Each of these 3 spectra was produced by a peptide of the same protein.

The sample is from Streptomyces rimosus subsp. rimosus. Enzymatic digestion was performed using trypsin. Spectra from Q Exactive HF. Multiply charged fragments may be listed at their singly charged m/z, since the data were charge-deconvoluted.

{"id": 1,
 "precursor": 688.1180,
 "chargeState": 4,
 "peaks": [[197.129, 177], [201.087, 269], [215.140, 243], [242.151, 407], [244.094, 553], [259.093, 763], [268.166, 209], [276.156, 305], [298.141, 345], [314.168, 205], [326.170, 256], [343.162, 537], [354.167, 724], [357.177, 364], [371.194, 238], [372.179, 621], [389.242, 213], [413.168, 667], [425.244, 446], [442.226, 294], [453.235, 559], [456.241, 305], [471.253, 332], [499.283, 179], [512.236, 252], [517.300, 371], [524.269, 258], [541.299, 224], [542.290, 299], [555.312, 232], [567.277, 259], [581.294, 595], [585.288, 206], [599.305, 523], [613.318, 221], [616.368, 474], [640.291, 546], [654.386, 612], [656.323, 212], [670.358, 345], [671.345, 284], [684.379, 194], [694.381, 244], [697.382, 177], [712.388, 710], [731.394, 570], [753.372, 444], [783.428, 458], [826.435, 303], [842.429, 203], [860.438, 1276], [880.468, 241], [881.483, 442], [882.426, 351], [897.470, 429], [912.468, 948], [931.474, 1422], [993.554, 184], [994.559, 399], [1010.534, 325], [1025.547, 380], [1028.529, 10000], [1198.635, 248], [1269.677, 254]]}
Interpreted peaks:
201.087 internal AE
242.151 internal QL
244.094 internal NE
259.093 b2
268.166 internal GIP
276.156 y2
298.141 internal PAE
343.162 internal VNE
354.167 b3-H2O
357.177 internal NEI
371.194 internal QLE
372.179 b3
389.242 y3
413.168 internal PAED
453.235 b4-H2O
512.236 internal PAEDV
517.300 y4
524.269 b5-H2O
581.294 b6-H2O
599.305 b6
616.368 y5
640.291 internal PAEDVQ
694.381 b7-H2O
712.388 b7
731.394 y6
783.428 b8
842.429 y7-H2O
860.438 y7
912.468 b9
931.474 y8
1025.547 b10
1028.529 y9
1198.635 y11
1269.677 y12
Possible peptides: {"EEIVAGLAEIVNEIAGIPAEDVQLEK": "near certain"}

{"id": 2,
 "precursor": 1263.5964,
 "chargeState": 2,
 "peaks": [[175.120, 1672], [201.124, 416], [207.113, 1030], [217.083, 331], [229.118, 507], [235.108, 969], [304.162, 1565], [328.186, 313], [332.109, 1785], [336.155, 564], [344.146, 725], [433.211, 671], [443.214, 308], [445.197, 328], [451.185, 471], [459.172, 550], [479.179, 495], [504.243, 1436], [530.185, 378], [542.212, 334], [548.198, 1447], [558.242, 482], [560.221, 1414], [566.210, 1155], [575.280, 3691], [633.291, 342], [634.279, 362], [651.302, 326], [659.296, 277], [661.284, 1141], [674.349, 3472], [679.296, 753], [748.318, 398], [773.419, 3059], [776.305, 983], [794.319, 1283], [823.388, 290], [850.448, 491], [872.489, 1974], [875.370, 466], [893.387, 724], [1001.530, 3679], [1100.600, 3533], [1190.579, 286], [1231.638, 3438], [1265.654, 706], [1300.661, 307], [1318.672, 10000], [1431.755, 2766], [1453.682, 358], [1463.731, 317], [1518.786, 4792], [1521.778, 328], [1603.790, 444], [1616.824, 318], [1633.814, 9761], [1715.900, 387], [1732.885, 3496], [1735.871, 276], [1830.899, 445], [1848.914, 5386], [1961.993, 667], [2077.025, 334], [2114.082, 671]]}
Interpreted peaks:
175.120 y1
201.124 internal SL
207.113 a2
217.083 internal TD
229.118 internal DL
235.108 b2
304.162 y2
328.186 internal LDV
332.109 internal TDD
336.155 b3
344.146 internal DDL
443.214 internal DLDV
445.197 internal TDDL
451.185 b4
459.172 internal DDLD
479.179 internal FTDD
504.243 y4
548.198 b5-H2O
566.210 b5
575.280 y5
651.302 a6
661.284 b6-H2O
674.349 y6
679.296 b6
773.419 y7
776.305 b7-H2O
794.319 b7
872.489 y8
893.387 b8
1001.530 y9
1100.600 y10
1231.638 y11
1300.661 y12-H2O
1318.672 y12
1431.755 y13
1518.786 y14
1633.814 y15
1732.885 y16
1830.899 y17-NH3
Possible peptides: {"SFTDDLDVDSLSMVEVVVAAEER": "near certain"}

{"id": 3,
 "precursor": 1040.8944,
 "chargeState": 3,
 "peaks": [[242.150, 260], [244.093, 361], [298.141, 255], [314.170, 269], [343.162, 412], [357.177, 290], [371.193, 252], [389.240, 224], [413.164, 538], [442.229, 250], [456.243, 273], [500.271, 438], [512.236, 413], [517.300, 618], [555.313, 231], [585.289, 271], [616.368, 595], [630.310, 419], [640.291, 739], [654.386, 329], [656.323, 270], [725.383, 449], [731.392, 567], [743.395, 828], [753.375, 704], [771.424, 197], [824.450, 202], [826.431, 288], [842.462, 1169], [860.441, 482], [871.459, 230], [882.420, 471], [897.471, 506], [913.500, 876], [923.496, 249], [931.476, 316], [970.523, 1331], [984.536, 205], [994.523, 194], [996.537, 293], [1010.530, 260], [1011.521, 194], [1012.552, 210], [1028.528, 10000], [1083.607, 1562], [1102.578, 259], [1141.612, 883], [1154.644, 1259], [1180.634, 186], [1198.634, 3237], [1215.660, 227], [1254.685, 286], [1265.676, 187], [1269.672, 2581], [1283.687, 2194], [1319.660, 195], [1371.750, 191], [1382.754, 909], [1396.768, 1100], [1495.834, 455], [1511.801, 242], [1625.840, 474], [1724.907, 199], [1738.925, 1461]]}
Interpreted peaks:
242.150 internal QL
244.093 internal NE
298.141 internal PAE
314.170 internal LAE
343.162 internal VNE
357.177 internal NEI
371.193 internal QLE
389.240 y3
456.243 internal EIVN
500.271 y4-NH3
512.236 internal PAEDV
517.300 y4
616.368 y5
630.310 b6
640.291 internal PAEDVQ
725.383 b7-H2O
731.392 y6
743.395 b7
824.450 b8-H2O
842.462 b8
860.441 y7
913.500 b9
931.476 y8
970.523 b10
1028.528 y9
1083.607 b11
1141.612 y10
1154.644 b12
1180.634 y11-H2O
1198.634 y11
1265.676 b13-H2O
1269.672 y12
1283.687 b13
1382.754 y13
1396.768 b14
1495.834 b15
1511.801 y14
1625.840 y15
1724.907 y16
1738.925 b17
Possible peptides: {"AATKEEIVAGLAEIVNEIAGIPAEDVQLEK": "near certain"}

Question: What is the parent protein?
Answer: Acyl carrier protein (acpP2, A0ABY3Z7A5).

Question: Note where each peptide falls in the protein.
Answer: AATKEEIVAGLAEIVNEIAGIPAEDVQLEK (2-31), EEIVAGLAEIVNEIAGIPAEDVQLEK (6-31), SFTDDLDVDSLSMVEVVVAAEER (32-54).

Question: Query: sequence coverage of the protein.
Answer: 53 of 82 residues; coverage 65%.